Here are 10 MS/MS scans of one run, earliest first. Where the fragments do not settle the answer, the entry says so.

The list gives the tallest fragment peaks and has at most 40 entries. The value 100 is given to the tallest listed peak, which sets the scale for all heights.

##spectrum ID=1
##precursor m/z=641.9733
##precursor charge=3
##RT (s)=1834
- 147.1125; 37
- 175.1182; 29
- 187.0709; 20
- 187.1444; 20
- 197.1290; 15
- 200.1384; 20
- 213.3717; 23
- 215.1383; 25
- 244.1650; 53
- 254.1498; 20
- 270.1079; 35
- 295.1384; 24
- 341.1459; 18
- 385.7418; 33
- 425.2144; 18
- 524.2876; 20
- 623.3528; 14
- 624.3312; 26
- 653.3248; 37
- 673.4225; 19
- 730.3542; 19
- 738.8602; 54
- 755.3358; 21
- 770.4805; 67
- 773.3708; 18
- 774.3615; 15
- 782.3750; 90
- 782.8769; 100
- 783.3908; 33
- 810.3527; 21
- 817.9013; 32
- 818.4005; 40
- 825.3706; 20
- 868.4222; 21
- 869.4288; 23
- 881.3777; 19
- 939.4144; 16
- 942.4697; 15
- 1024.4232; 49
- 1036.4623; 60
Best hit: EGTASGNRIPNGDEVSYR via the M+2 peak, 99%
Modifications: none
Order not fixed by the main ion series: E1-G2, G6-I9, G12-D13, S16-Y17
Peak annotations: 175.1182 y1 +R, 425.2144 y3 +SY, 524.2876 y4 +V, 653.3248 y5 +E, 825.3706 y7 +GD, 939.4144 y8 +N, 1036.4623 y9 +P, 738.8602 y13^2, 782.3750 y14^2 +S, 817.9013 y15^2 +A, 868.4222 y16^2 +T, 187.0709 b2 +EG, 730.3542 y13-NH3^2, 773.3708 y14-H2O^2, 270.1079 b3-H2O, 341.1459 b4-H2O, 755.3358 b8-H2O, 782.8769 y14^2 M+1, 818.4005 y15^2 M+1

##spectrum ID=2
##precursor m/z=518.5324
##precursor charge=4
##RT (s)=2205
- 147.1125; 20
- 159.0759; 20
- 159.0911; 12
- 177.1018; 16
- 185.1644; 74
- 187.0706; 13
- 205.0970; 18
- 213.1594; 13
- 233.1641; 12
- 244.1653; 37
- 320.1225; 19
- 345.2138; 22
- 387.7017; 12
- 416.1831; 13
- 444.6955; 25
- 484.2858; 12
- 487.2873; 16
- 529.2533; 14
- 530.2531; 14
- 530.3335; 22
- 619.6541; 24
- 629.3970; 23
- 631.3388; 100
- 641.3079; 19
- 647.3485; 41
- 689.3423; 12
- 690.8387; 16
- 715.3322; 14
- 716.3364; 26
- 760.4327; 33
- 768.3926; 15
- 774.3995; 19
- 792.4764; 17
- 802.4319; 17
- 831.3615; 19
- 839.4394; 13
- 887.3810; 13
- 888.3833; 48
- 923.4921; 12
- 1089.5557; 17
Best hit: IVGETGGKDFILAHPTANTK via the M+2 peak, 90%
Modifications: none
Order not fixed by the main ion series: I1-V2, G3-L12, P15-T19
Peak annotations: 147.1125 y1 +K, 631.3388 y6, 768.3926 y7 +H, 839.4394 y8 +A, 619.6541 y18^3, 213.1594 b2 +IV, 185.1644 a2

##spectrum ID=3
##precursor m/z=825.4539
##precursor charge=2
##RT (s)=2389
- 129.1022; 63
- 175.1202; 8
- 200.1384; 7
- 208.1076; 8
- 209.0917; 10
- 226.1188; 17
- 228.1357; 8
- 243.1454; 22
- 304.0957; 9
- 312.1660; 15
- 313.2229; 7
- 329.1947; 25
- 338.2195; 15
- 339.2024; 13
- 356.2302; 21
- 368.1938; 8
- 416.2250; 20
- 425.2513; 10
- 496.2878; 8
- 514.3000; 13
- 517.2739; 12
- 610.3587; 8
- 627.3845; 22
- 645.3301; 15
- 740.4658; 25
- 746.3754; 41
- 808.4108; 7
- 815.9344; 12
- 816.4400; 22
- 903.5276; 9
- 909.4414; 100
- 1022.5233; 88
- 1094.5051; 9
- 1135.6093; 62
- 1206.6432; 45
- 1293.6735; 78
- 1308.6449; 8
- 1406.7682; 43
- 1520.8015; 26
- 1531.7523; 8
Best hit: KNLSALLYTQTSPGR via the M+1 peak, 99%
Modifications: none
Order not fixed by the main ion series: P13-G14
Peak annotations: 175.1202 y1 +R, 329.1947 y3 +PG, 416.2250 y4 +S, 517.2739 y5 +T, 645.3301 y6 +Q, 746.3754 y7 +T, 909.4414 y8 +Y, 1022.5233 y9 +L, 1135.6093 y10 +L, 1206.6432 y11 +A, 1293.6735 y12 +S, 1406.7682 y13 +L, 1520.8015 y14 +N, 243.1454 b2 +KN, 356.2302 b3 +L, 514.3000 b5 +SA, 627.3845 b6 +L, 740.4658 b7 +L, 903.5276 b8 +Y, 312.1660 y3-NH3, 226.1188 b2-NH3, 338.2195 b3-H2O, 339.2024 b3-NH3, 425.2513 b4-H2O, 496.2878 b5-H2O, 610.3587 b6-NH3, 815.9344 parent-H2O^2, 816.4400 parent-NH3^2, 200.1384 NL-CO internal, 228.1357 NL internal

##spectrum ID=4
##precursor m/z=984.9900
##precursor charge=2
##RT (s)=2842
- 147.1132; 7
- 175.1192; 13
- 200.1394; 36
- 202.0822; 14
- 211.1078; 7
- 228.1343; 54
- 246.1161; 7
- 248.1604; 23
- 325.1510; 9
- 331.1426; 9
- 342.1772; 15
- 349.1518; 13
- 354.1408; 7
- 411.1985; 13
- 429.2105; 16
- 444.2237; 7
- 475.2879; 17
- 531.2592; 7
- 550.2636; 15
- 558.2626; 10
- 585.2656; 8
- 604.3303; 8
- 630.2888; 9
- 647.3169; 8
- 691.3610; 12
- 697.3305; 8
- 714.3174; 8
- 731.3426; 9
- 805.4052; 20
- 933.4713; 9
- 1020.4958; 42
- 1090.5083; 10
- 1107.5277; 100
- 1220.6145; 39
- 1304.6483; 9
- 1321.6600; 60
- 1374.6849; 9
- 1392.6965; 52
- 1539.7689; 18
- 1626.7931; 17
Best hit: NLNSFATLSSQNSENITK via the M+1 peak, 99%
Modifications: none
Order not fixed by the main ion series: N1-L2, N15-I16
Peak annotations: 147.1132 y1 +K, 248.1604 y2 +T, 475.2879 y4 +NI, 604.3303 y5 +E, 691.3610 y6 +S, 805.4052 y7 +N, 933.4713 y8 +Q, 1020.4958 y9 +S, 1107.5277 y10 +S, 1220.6145 y11 +L, 1321.6600 y12 +T, 1392.6965 y13 +A, 1539.7689 y14 +F, 1626.7931 y15 +S, 228.1343 b2 +NL, 342.1772 b3 +N, 429.2105 b4 +S, 647.3169 b6 +FA, 1090.5083 y10-NH3, 1374.6849 y13-H2O, 211.1078 b2-NH3, 325.1510 b3-NH3, 411.1985 b4-H2O, 558.2626 b5-H2O, 630.2888 b6-NH3, 731.3426 b7-NH3, 200.1394 a2, 202.0822 NS internal, 331.1426 NSF-H2O internal, 349.1518 NSF internal

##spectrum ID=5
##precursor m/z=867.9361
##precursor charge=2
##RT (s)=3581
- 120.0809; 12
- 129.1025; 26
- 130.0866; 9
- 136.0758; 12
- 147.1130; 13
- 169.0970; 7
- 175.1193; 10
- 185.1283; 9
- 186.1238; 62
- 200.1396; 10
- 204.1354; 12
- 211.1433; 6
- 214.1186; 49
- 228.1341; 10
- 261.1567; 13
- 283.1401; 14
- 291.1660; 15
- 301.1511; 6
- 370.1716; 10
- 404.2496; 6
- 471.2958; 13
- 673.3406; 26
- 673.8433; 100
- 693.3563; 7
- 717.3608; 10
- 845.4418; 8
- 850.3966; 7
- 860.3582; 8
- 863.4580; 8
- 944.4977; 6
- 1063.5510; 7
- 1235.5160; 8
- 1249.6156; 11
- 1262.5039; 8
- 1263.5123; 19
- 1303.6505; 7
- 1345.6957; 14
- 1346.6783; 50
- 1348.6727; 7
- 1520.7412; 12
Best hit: NVSSPEGAQ(+0.98)GLMSALSGK via the M+1 peak, 75%; or NVSSPEGAQGLMSALSGK via the M+2 peak, 15%
The 1 Da shift has two readings: isotope or deamidation.
Peak annotations for the leading candidate: 147.1130 y1 +K, 204.1354 y2 +G, 291.1660 y3 +S, 404.2496 y4 +L, 693.3563 y7 +MSA, 863.4580 y9 +GL, 1063.5510 y11 +AQ(+0.98), 1249.6156 y13 +EG, 1346.6783 y14 +P, 673.8433 y14^2, 717.3608 y15^2 +S, 1520.7412 y16 +S, 214.1186 b2 +NV, 301.1511 b3 +S, 129.1025 y1-H2O, 130.0866 y1-NH3, 845.4418 y9-H2O, 283.1401 b3-H2O, 370.1716 b4-H2O, 186.1238 a2, 185.1283 AL internal

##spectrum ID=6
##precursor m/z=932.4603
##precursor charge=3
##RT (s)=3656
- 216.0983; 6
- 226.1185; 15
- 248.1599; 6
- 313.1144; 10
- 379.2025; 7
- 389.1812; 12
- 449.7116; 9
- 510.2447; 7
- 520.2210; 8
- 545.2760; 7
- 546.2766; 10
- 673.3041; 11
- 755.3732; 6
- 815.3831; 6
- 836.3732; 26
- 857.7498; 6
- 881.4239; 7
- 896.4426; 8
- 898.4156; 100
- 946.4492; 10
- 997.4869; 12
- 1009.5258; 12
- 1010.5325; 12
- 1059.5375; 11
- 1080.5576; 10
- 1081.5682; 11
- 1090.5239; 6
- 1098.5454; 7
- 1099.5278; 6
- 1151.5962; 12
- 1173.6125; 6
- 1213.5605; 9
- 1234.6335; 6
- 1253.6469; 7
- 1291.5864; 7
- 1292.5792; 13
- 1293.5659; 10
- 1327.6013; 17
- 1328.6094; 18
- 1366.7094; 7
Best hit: LGMPVNHFIAATNVNDTVPQYMMTK via the M+3 peak, 98%
Modifications: none
Order not fixed by the main ion series: L1-F8, T12-N13, P19-Q20, T24-K25
Peak annotations: 248.1599 y2 +TK, 379.2025 y3 +M, 510.2447 y4 +M, 673.3041 y5 +Y, 898.4156 y7 +PQ, 449.7116 y7^2, 997.4869 y8 +V, 1098.5454 y9 +T, 1213.5605 y10 +D, 1327.6013 y11 +N, 896.4426 b8, 1009.5258 b9 +I, 1080.5576 b10 +A, 1151.5962 b11 +A, 1366.7094 b13 +TN, 1234.6335 b12-H2O, 216.0983 TN internal, 226.1185 PQ internal, 389.1812 PQY internal, 520.2210 PQYM internal, 1010.5325 b9 M+1, 1081.5682 b10 M+1, 1328.6094 y11 M+1

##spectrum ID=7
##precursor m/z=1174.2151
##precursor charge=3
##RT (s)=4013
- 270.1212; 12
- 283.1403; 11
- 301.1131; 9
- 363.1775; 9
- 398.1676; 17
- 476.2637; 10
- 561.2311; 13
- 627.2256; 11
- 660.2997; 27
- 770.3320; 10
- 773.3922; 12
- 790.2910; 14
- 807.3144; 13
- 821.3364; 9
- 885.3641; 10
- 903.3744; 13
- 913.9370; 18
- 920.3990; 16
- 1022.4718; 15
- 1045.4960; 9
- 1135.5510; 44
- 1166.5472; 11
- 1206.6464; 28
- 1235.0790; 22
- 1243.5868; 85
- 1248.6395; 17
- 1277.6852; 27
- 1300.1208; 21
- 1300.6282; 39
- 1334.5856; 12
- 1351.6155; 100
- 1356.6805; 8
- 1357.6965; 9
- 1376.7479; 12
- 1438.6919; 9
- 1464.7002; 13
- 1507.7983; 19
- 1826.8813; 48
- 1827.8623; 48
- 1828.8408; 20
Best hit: VDENGEYILPGQDYVPQHIPLQQDEEELNH via the M+2 peak, 90%
Modifications: none
Order not fixed by the main ion series: V1-Y7, P10-G11, Q12-V15, P16-H18, P20-Q23, E25-L28, N29-H30
Peak annotations: 270.1212 y2 +NH, 770.3320 y6, 885.3641 y7 +D, 1351.6155 y11, 1464.7002 y12 +I, 1826.8813 y15 +PQH, 913.9370 y15^2, 1166.5472 y19^2, 1243.5868 y21^2 +PG, 1300.1208 y22^2 +L, 1356.6805 y23^2 +I, 807.3144 b7, 920.3990 b8 +I, 1334.5856 y11-NH3, 1235.0790 y21-NH3^2, 627.2256 b6-NH3, 790.2910 b7-NH3, 903.3744 b8-NH3, 283.1403 PGQ internal, 301.1131 ENG internal, 363.1775 PQH internal, 398.1676 PGQD internal, 476.2637 PQHI internal, 561.2311 PGQDY internal, 660.2997 PGQDYV internal, 1300.6282 y22^2 M+1

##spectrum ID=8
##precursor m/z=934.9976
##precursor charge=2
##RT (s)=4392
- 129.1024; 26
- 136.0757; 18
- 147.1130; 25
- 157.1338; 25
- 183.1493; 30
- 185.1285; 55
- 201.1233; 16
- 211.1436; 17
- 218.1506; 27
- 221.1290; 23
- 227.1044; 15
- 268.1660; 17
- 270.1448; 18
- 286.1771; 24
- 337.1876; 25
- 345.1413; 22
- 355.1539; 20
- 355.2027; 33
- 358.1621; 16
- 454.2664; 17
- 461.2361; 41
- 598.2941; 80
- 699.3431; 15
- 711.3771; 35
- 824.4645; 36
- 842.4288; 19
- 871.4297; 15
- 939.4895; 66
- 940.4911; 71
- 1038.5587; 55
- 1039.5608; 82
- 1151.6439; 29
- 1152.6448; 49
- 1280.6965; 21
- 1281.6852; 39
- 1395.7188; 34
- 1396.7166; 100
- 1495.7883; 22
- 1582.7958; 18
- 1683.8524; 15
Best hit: LATSVDELVDLLHNEAK via the M+2 peak, 99%
Modifications: none
Order not fixed by the main ion series: L1-A2, S4-V5, N14-E15
Peak annotations: 147.1130 y1 +K, 218.1506 y2 +A, 461.2361 y4 +NE, 598.2941 y5 +H, 711.3771 y6 +L, 824.4645 y7 +L, 939.4895 y8 +D, 1038.5587 y9 +V, 1151.6439 y10 +L, 1280.6965 y11 +E, 1395.7188 y12 +D, 185.1285 b2 +LA, 286.1771 b3 +T, 129.1024 y1-H2O, 201.1233 y2-NH3, 268.1660 b3-H2O, 454.2664 b5-H2O, 157.1338 a2, 358.1621 DEL internal, 940.4911 y8 M+1, 1039.5608 y9 M+1, 1152.6448 y10 M+1, 1396.7166 y12 M+1

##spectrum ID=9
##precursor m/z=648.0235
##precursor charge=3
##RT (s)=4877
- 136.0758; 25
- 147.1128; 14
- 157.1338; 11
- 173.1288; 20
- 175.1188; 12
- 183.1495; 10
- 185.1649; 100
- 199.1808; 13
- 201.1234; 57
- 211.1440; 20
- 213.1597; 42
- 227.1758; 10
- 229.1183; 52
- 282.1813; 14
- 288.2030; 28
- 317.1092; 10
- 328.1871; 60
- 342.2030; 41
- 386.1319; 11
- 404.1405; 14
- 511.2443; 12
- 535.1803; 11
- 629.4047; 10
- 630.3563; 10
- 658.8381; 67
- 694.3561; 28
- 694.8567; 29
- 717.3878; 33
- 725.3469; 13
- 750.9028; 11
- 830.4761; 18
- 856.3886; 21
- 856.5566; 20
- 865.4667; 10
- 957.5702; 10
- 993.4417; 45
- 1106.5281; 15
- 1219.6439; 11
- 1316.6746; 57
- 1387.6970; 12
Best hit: NGQLLVEDEILSINDLR via the M+1 peak, 60%; or N(+0.98)GQLLVEDEILSINDLR, 10%
The 1 Da shift has two readings: isotope or deamidation.
Peak annotations for the leading candidate: 175.1188 y1 +R, 288.2030 y2 +L, 630.3563 y5 +IND, 717.3878 y6 +S, 830.4761 y7 +L, 1316.6746 y11, 658.8381 y11^2, 342.2030 LVE internal

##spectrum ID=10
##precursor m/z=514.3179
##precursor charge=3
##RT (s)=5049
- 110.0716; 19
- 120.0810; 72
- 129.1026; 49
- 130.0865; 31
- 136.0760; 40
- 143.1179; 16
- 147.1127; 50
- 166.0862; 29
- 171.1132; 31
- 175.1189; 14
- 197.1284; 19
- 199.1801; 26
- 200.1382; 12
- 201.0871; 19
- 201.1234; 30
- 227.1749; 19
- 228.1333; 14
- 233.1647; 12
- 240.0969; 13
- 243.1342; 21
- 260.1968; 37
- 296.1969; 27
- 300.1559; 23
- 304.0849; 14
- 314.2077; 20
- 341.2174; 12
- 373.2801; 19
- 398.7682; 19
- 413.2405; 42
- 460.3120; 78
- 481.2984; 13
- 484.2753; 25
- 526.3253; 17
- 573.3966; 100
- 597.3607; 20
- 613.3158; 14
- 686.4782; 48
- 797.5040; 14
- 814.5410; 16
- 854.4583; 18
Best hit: IGLELAEQIISLLK via the M+1 peak, 99%
Modifications: none
Order not fixed by the main ion series: I1-G2, L3-E4
Peak annotations: 147.1127 y1 +K, 260.1968 y2 +L, 373.2801 y3 +L, 460.3120 y4 +S, 573.3966 y5 +I, 686.4782 y6 +I, 814.5410 y7 +Q, 171.1132 b2 +IG, 413.2405 b4 +LE, 526.3253 b5 +L, 597.3607 b6 +A, 854.4583 b8 +EQ, 129.1026 y1-H2O, 130.0865 y1-NH3, 797.5040 y7-NH3, 398.7682 y7-H2O^2, 143.1179 a2, 199.1801 II-CO internal, 201.0871 AE internal, 201.1234 IS internal, 227.1749 II internal, 243.1342 LE internal, 296.1969 IIS-H2O internal, 300.1559 GLE internal, 314.2077 IIS internal, 484.2753 EQII internal

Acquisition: Derived from Maribacter sp. MAR_2009_72. Cells pelleted, bead-beating lysis, short SDS-PAGE run, in-gel trypsin digestion, C18 desalting; EASY-nLC 1200 with self-packed C18 column, 85 min gradient, Q Exactive HF data-dependent top 15 acquisition, label-free quantification. Recorded for this sample: strain: MAR_2009_72 (DSM 29384); material: cells; medium: HaHa_100V with 0.3 g/L casamino acids; treatment: galactose; dose: 2 g/L; time: harvest at OD600 0.25. Proteolytic enzyme: trypsin. Instrument: Q Exactive HF (fragmentation by HCD).